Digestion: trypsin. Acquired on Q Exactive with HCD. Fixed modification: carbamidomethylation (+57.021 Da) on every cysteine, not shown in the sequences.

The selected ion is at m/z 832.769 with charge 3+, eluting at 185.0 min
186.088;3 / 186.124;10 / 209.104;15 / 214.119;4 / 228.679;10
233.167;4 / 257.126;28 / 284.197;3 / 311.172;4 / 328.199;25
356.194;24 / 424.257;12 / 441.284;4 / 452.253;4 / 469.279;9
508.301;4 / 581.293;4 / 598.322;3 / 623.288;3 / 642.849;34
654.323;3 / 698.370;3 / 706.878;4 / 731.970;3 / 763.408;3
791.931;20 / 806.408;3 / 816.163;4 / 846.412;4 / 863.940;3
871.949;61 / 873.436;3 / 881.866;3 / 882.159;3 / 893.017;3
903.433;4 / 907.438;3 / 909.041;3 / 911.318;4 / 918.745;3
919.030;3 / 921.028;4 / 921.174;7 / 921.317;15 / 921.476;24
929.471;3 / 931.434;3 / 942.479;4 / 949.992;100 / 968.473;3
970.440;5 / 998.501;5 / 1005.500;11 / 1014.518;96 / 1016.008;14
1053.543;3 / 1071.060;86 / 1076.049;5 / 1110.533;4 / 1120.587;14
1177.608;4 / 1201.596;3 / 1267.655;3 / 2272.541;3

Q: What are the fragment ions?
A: 508.301 [y8^2], 642.849 [y11^2 +PGD], 706.878 [y12^2 +Q], 763.408 [y13^2 +L], 791.931 [y14^2 +G], 871.949 [y15^2 +C], 921.476 [y16^2 +V], 949.992 [y17^2 +G], 1014.518 [y18^2 +E], 1071.060 [y19^2 +L], 1120.587 [y20^2 +V], 1177.608 [y21^2 +N], 257.126 [b3 +AAN], 356.194 [b4 +V], 469.279 [b5 +L], 598.322 [b6 +E], 1267.655 [y11-NH3], 698.370 [y12-NH3^2], 1005.500 [y18-H2O^2], 452.253 [b5-NH3], 581.293 [b6-NH3], 328.199 [a4], 441.284 [a5], 186.088 [int. AN], 186.124 [int. NV-CO], 214.119 [int. NV]

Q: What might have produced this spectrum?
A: AANVLEGVCGLQPGDRMMLVLPR (confidence 99%)

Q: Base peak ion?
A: The ion observed at m/z 949.992 is y17^2. It represents the last 17 residues (GVCGLQPGDRMMLVLPR), charge 2+.